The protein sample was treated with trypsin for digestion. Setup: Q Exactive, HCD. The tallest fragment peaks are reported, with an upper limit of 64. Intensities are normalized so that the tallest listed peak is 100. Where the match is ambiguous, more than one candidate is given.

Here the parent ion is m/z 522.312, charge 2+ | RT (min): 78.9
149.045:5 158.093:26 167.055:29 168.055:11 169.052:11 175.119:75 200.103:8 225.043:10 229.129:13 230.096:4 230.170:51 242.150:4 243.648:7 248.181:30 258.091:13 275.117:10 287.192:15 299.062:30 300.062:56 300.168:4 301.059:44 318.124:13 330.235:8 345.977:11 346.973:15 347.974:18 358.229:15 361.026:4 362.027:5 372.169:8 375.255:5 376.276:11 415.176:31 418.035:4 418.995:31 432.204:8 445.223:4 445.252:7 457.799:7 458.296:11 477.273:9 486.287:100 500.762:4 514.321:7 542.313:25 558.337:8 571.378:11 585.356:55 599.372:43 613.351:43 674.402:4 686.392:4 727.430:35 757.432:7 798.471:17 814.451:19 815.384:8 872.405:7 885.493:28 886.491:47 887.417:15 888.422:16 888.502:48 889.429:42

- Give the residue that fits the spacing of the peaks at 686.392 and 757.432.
  The match is alanine (A): gap 71.040, residue mass 71.037.

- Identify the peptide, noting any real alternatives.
  - (+229.16)-GAQIQAAR [99%]

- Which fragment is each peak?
  158.09 y(1)-NH3 | 175.12 y(1) | 229.13 y(2)-NH3 | 230.17 cleaved tag | 287.19 b(1) | 300.17 y(3)-NH3 | 330.24 a(2) | 358.23 b(2) | 445.25 y(4) | 458.30 a(3) | 486.29 b(3) | 558.34 y(5) | 571.38 a(4) | 599.37 b(4) | 686.39 y(6) | 727.43 b(5) | 757.43 y(7) | 798.47 b(6)

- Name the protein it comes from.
  BRCA1-A complex subunit Abraxas 1 (ABRAXAS1, Q6UWZ7), residues 259 to 266.